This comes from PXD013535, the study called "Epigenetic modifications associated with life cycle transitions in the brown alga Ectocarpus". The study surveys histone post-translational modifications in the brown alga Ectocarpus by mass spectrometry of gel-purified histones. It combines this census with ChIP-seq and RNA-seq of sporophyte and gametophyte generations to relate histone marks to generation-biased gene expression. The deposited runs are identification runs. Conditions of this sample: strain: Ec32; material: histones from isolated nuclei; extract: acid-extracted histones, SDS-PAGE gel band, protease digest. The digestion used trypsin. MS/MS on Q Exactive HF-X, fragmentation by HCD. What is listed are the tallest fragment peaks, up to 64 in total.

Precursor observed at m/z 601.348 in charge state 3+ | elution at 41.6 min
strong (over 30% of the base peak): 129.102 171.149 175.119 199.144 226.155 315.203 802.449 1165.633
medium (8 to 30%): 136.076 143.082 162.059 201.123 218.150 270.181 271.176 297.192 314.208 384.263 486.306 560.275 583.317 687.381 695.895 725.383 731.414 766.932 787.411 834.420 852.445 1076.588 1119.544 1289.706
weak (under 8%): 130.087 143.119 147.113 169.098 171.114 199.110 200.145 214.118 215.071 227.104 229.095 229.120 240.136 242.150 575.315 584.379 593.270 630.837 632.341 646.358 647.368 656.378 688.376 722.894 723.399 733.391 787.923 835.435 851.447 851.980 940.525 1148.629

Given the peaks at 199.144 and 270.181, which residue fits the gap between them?
They sit 71.037 apart, and that matches alanine (A) (residue mass 71.037).

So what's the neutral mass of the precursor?
Neutral mass = 3 × (m/z − 1.00728) = 1801.022 Da.

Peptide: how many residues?
Length: 18 residues.

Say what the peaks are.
{"internal-AA": 143.082, "internal-VA-CO": 143.119, "internal-AP": 169.098, "internal-VA": 171.114, "a2+": 171.149, "b2+": 199.144, "y2-NH3+": 201.123, "internal-AAA": 214.118, "y2+": 218.150, "internal-PK": 226.155, "internal-NN": 229.095, "internal-AAP": 240.136, "internal-VAA": 242.150, "b3+": 270.181, "y3-H2O+": 297.192, "y3+": 315.203, "y11++": 583.317, "y12++": 647.368, "y6+": 656.378, "y13-NH3++": 687.381, "y13++": 695.895, "y14-NH3++": 722.894, "y14-NH3++ iso1": 723.399, "y14++": 731.414, "y15++": 766.932, "y16++": 802.449, "y17++": 851.980, "y9+": 940.525, "y11+": 1165.633}

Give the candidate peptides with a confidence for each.
VVAAAPKPQGNINNLPKA [near certain]

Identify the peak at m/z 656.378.
The ion y6+ gives the peak at m/z 656.378; it corresponds to the last 6 residues (NNLPKA), charge 1+.

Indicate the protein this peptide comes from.
RxLR effector protein (Esi_0022_0100, D8LIG5), residues 214 to 231.